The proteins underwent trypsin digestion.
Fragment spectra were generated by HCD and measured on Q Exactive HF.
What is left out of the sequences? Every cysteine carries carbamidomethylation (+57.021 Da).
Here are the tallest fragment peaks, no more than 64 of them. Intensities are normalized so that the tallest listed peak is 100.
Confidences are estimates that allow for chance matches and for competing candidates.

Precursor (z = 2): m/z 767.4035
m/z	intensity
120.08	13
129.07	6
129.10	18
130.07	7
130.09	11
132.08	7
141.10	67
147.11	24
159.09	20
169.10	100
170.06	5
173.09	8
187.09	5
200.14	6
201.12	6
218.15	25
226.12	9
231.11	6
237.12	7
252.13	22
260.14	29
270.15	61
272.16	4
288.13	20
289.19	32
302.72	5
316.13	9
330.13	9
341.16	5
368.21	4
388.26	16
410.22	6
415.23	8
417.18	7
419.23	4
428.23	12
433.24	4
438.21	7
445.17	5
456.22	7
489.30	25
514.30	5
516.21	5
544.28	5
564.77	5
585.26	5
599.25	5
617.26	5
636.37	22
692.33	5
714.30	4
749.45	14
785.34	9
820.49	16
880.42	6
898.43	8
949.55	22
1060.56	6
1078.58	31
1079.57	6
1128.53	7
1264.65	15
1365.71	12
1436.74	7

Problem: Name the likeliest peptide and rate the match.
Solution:
  PATWEEALFTVAAK (confidence 0.99)

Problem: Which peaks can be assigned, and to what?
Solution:
| m/z | ion |
|---|---|
| 147.11 | y1 |
| 218.15 | y2 |
| 289.19 | y3 |
| 388.26 | y4 |
| 489.30 | y5 |
| 636.37 | y6 |
| 749.45 | y7 |
| 820.49 | y8 |
| 1078.58 | y10 |
| 1264.65 | y11 |
| 1365.71 | y12 |
| 1436.74 | y13 |
| 169.10 | b2 |
| 270.15 | b3 |
| 456.22 | b4 |
| 585.26 | b5 |
| 785.34 | b7 |
| 898.43 | b8 |
| 129.10 | y1-H2O |
| 130.09 | y1-NH3 |
| 200.14 | y2-H2O |
| 201.12 | y2-NH3 |
| 272.16 | y3-NH3 |
| 1060.56 | y10-H2O |
| 252.13 | b3-H2O |
| 438.21 | b4-H2O |
| 880.42 | b8-H2O |
| 1128.53 | b10-H2O |
| 141.10 | a2 |
| 428.23 | a4 |
| 173.09 | internal AT |
| 260.14 | internal TW-CO |
| 288.13 | internal TW |
| 316.13 | internal WE |
| 330.13 | internal EEA |
| 417.18 | internal TWE |
| 419.23 | internal FTVA |
| 433.24 | internal ALFT |
| 445.17 | internal WEE |
| 516.21 | internal WEEA |
| 120.08 | F immonium |
| 159.09 | W immonium |

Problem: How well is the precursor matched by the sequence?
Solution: Calculation gives m/z 767.4010, hence an error of +3.2 ppm.

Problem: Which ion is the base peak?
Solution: m/z 169.10 corresponds to b2, i.e. the first 2 residues (PA), charge 1+.

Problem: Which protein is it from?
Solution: NADH-ubiquinone oxidoreductase 75 kDa subunit, mitochondrial (nuo-5, Q9N4Y8, Caenorhabditis elegans), residues 319 to 332.